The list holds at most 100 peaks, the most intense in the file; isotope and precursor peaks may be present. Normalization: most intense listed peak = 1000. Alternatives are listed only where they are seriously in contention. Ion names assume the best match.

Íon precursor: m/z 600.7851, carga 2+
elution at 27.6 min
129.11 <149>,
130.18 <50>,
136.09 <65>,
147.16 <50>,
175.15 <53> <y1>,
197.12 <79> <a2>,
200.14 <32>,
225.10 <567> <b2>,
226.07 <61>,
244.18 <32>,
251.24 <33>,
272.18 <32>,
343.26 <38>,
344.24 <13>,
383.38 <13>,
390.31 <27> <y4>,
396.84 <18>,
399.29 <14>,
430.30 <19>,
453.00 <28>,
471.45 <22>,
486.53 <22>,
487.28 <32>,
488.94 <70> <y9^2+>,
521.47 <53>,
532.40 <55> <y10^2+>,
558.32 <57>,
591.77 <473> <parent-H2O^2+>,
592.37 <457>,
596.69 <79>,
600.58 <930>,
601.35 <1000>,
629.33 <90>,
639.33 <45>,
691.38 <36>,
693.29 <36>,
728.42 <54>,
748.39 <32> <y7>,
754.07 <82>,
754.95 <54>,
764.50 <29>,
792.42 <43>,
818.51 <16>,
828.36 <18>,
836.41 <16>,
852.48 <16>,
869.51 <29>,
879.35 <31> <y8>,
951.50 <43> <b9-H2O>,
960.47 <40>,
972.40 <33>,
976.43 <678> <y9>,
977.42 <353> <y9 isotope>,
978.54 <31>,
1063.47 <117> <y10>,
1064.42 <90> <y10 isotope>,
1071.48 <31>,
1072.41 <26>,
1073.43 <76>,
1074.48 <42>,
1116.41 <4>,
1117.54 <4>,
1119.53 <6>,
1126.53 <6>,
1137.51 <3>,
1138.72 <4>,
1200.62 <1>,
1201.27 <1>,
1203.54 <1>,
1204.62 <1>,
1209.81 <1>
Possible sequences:
1) HSPMNLMGTGR | 99%
Elemental formula: C48H81N17O15S2
Monoisotopic mass: 1199.5539 Da
Precursor error: +1.4 ppm
Matched intensity: 39%
Backbone bonds with an ion: 6 of 10
Protein: Dedicator of cytokinesis protein 3 (Dock3, Q8CIQ7)
Protein positions: 1665-1675
Neutral mass: 1199.556 Da
Stretches of unproven order: N5-M7, G8-G10

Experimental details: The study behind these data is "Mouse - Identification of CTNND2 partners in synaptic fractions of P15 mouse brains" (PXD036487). Taxonomy: Mus musculus. Experimental condition: strain: Swiss; material: brain synaptic membrane fraction; time: postnatal day 15. For digestion, trypsin was used. Measured on Orbitrap Fusion (HCD). Fragment masses are of low resolution, good to about 0.5 m/z.